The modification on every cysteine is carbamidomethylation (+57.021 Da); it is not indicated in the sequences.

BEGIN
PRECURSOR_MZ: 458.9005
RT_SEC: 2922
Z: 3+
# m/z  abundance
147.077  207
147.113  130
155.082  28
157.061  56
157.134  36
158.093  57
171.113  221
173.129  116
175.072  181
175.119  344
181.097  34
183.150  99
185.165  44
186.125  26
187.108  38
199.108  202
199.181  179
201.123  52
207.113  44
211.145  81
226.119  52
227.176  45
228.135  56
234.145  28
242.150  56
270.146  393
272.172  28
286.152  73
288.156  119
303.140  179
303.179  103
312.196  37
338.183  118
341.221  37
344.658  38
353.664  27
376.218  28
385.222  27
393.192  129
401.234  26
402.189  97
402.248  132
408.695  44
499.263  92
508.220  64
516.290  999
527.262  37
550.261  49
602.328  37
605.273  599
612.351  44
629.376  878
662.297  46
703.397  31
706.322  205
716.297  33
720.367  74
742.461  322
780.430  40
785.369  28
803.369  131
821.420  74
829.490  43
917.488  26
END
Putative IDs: {"CPSIHYQLAGTK": "90%"}
Modified residues: only the fixed ones; Formula: C60H95N17O18S; Calculated monoisotopic mass: 1373.6762 Da; Error: +2.5 ppm; Intensity explained: 4%; Cleavages seen: 4 of 11; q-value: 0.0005
Peak labels: y1 (147.113); y3-NH3 (288.156); y4 (376.218); y7 (780.430); y8 (917.488)
Probable co-eluting peptide: SSLINVQR, 2+, precursor 458.76. Ions: b2 (175.072); y1 (175.119); y2 (303.179); y3 (402.248); y4 (516.290); y5 (629.376); y6 (742.461); y7 (829.490)

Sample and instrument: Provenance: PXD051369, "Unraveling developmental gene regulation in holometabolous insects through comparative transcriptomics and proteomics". Organism(s): Bombyx mori. Sample conditions: material: whole animal; time: pupa, day 3 post-pupation; stage: pupa. Proteins were digested with trypsin. Data were collected with HCD fragmentation on Orbitrap Exploris 480.